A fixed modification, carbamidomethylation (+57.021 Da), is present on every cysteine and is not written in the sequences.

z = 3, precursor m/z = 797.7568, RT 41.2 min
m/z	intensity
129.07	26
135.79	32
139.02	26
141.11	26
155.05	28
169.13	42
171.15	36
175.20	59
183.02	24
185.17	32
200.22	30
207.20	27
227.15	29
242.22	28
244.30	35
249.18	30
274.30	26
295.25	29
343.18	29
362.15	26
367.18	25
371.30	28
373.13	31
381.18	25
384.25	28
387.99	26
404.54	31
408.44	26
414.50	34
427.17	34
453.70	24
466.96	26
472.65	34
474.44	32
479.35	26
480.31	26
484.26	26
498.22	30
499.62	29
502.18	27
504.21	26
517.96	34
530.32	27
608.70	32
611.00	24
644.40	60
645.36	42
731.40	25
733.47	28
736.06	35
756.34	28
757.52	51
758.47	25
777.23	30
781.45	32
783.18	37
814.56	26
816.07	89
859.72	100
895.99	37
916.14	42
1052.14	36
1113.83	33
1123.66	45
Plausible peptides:
#1 AAM[Oxidation]TGLLSPEYKENIIGLAEVR (confidence 0.90)
Modified residues: oxidation on M3
Chemical formula: C105H175N27O34S
Calculated mass: 2390.2515 Da
Precursor mass error: -1.2 ppm
Intensity explained: 25%
Protein: Translation initiation factor IF-2 (infB, P57458)
Protein positions: 755-776
Observed mass: 2390.249 Da
Residues whose order the peaks leave open: A1-L6, P9-K12, E13-I15, G17-L18, A19-E20
Peak identities: y1+ at 175.20 | y2+ at 274.30 | y4+ at 474.44 | y6+ at 644.40 | a8+ at 733.47 | y7+ at 757.52 | y7+ iso1 at 758.47 | y14++ at 816.07 | y15++ at 859.72 | y16++ at 916.14 | y10+ at 1113.83

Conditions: In terms of species, the sample is from Buchnera aphidicola str. APS (Acyrthosiphon pisum). The sample: strain: APS (symbiont of Acyrthosiphon pisum); material: Buchnera cells isolated from pea aphids; host: Acyrthosiphon pisum line LSR1, 4th instar. Protease: trypsin. Source instrument: Orbitrap Fusion. Fragment masses are of low resolution, good to about 0.5 m/z.